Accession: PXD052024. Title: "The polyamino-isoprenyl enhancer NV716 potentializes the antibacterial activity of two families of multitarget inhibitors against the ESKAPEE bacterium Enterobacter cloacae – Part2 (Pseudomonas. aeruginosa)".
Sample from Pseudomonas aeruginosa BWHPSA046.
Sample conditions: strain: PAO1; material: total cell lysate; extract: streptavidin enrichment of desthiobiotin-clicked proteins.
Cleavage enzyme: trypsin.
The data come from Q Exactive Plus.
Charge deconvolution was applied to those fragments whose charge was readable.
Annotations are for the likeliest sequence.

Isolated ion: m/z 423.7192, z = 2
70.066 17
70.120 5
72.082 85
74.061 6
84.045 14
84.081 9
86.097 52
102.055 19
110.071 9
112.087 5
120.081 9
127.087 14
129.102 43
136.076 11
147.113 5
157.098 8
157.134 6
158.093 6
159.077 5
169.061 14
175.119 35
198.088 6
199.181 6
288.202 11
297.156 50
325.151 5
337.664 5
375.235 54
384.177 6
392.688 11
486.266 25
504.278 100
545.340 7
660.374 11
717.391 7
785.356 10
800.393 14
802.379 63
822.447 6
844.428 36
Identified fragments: 175.119 -> y1, 288.202 -> y2, 375.235 -> y3, 504.278 -> y4, 660.374 -> y6, 717.391 -> y7, 158.093 -> y1-17, 486.266 -> y4-18, 169.061 -> b2-18, 325.151 -> b4-18, 102.055 -> a1, 159.077 -> a2, 129.102 -> GV-28 internal, 157.098 -> GV internal, 72.082 -> immonium V, 84.045 -> immonium E-18, 86.097 -> immonium L/I, 112.087 -> immonium R-17
Sequences that fit: {"EGGVESLR": "99%"}
Modified residues: none
Elemental formula: C34H59N11O14
Share of listed intensity explained: 62%
Bond coverage: 6 of 7